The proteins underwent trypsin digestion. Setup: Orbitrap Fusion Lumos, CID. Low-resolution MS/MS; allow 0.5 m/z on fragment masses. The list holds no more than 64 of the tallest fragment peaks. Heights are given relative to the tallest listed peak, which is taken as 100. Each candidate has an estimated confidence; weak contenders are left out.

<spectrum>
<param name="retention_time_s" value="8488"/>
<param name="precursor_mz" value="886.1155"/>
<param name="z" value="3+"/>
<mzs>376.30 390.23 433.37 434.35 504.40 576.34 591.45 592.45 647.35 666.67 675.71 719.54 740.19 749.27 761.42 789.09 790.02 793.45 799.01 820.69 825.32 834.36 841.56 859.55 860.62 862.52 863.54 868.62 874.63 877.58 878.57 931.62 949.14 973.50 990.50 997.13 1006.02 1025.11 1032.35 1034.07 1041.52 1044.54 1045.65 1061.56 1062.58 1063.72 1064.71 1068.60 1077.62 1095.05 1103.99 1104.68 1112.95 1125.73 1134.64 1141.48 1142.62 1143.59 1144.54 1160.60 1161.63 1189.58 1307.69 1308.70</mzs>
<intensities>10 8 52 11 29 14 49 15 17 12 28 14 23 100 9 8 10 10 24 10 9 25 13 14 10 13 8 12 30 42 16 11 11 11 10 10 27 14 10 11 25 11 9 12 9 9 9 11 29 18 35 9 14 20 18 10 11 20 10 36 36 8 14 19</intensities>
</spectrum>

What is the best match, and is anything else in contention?
- NFQWANTGAAVFGTQSVGTQSAGK[TMT6plex] - 99%

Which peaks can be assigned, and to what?
376.30: y1, 390.23: b3, 433.37: y2, 434.35: y2 M+1, 504.40: y3, 576.34: b4, 591.45: y4, 592.45: y4 M+1, 647.35: b5, 675.71: y12++, 719.54: y5, 749.27: y13++, 761.42: b6, 859.55: y7-H2O, 862.52: b7, 863.54: b7 M+1, 877.58: y7, 878.57: y7 M+1, 973.50: b9-NH3, 990.50: b9, 1044.54: b10-NH3, 1061.56: b10, 1062.58: b10 M+1, 1063.72: y9, 1142.62: b11-H2O, 1143.59: b11-NH3, 1144.54: b11-NH3 M+1, 1160.60: b11, 1307.69: b12

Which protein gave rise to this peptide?
E3 SUMO-protein ligase RanBP2 (RANBP2, P49792), residues 2869 to 2892.